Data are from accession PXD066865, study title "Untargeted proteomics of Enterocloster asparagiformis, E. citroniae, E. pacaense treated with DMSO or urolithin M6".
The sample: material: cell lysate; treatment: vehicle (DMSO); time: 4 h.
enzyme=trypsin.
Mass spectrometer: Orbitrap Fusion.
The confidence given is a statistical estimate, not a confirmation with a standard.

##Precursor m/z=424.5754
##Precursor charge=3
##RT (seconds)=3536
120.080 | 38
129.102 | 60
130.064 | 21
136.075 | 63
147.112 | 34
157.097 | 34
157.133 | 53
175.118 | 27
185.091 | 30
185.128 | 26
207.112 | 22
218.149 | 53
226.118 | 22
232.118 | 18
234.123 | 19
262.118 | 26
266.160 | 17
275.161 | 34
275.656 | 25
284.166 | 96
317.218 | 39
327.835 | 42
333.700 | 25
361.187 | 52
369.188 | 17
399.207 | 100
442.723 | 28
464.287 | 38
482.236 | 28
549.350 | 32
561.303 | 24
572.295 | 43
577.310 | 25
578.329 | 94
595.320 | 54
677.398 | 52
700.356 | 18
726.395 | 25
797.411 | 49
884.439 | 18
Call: KHDTIVNFVAK [firm]
Formula: C58H94N16O16 | Calculated mass: 1270.7034 Da | Mass error: +0.8 ppm | Share of listed intensity explained: 40% | Cleavages seen: 8 of 10 | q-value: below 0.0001 | Taxon: [Clostridium] asparagiforme | Measured neutral mass: 1270.704 Da
Fragment ions: 120.080 (imm. F), 129.102 (y1-H2O), 147.112 (y1), 218.149 (y2), 266.160 (b2), 317.218 (y3), 361.187 (VNF internal), 464.287 (y4), 482.236 (b4), 561.303 (y5-NH3), 577.310 (b5-H2O), 578.329 (y5), 595.320 (b5), 677.398 (y6)